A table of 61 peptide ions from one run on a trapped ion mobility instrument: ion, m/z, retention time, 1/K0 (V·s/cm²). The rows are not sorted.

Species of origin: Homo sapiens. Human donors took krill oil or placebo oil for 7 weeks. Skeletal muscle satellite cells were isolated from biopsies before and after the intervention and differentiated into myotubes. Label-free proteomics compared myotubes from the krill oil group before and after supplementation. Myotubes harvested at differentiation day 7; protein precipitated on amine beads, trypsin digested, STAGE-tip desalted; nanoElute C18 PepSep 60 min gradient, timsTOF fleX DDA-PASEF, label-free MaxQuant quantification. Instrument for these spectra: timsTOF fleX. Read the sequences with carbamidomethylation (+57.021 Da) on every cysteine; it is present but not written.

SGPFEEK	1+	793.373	9.2	1.171
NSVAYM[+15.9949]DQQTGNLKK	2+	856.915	9.1	0.996
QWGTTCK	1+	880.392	8.0	1.225
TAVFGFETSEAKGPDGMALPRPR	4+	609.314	31.4	0.863
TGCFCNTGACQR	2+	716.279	8.9	0.897
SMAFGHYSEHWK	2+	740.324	16.7	0.959
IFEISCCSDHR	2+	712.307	16.9	0.920
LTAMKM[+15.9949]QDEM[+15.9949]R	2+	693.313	17.5	0.890
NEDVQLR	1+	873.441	9.9	1.218
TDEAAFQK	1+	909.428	8.6	1.253
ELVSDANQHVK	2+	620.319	9.0	0.870
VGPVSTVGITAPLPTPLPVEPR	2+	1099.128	47.7	1.111
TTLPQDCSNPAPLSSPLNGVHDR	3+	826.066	25.9	0.944
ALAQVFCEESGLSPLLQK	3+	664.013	44.1	0.860
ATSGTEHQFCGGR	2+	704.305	6.9	0.893
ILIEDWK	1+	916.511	28.1	1.273
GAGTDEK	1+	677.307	2.5	1.070
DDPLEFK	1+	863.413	22.9	1.236
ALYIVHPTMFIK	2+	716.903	34.5	0.928
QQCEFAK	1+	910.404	7.5	1.242
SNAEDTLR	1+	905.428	8.0	1.248
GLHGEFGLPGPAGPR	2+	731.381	23.7	0.921
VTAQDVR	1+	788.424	7.4	1.179
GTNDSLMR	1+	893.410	9.6	1.231
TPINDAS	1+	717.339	9.2	1.105
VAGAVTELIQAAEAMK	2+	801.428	49.8	0.975
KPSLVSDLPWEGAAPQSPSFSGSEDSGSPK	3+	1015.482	36.1	0.966
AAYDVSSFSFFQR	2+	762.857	40.4	0.949
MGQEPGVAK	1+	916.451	8.1	1.267
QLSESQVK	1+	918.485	7.9	1.271
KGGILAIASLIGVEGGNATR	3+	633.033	44.1	0.861
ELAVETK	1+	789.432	10.0	1.180
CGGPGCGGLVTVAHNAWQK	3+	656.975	23.4	0.892
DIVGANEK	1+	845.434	9.5	1.207
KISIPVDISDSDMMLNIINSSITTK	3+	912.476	55.8	0.918
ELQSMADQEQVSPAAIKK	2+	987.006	19.7	1.086
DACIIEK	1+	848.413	12.3	1.200
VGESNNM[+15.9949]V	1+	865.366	8.9	1.216
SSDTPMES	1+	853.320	9.8	1.184
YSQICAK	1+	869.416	7.9	1.243
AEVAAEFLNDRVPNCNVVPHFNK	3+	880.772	32.8	0.928
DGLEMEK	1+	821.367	12.0	1.193
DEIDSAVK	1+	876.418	11.5	1.226
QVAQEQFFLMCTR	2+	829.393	34.4	0.962
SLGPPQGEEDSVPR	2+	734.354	17.9	0.916
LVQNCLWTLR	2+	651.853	31.8	0.879
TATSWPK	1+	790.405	10.5	1.178
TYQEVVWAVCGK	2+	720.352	29.3	0.962
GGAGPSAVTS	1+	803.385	9.8	1.177
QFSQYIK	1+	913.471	16.2	1.272
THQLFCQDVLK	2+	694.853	21.9	0.922
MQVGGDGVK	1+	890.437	9.5	1.257
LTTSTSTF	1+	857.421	19.4	1.214
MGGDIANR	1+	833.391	8.4	1.186
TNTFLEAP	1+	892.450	29.7	1.246
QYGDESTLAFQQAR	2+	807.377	21.9	0.951
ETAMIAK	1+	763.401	9.1	1.148
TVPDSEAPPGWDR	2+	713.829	20.2	0.889
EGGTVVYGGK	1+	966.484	9.4	1.273
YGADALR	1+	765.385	10.8	1.144
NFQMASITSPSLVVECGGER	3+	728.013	38.2	0.887